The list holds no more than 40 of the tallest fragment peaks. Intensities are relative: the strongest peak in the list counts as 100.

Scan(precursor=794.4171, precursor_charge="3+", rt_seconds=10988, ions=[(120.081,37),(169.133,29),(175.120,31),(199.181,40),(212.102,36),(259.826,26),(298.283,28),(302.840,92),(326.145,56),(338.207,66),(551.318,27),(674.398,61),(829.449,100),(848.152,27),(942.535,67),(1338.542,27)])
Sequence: [-17.0265]-QLLANYESVPNNIIGAIVEANR
P(correct): 0.60
Neutral mass: 2380.229 Da
Identified fragments: 175.120: y1; 829.449: y8; 942.535: y9; 338.207: b3; 326.145: int(PNN)

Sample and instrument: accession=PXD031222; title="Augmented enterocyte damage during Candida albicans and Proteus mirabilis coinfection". Species listed for the study: Candida albicans and Proteus mirabilis HI4320. Conditions of this sample: strain: HI4320; medium: KBM cell culture medium; treatment: none (unconditioned medium); time: 5 h. Protein cleavage by trypsin. Spectra were acquired on Q Exactive HF.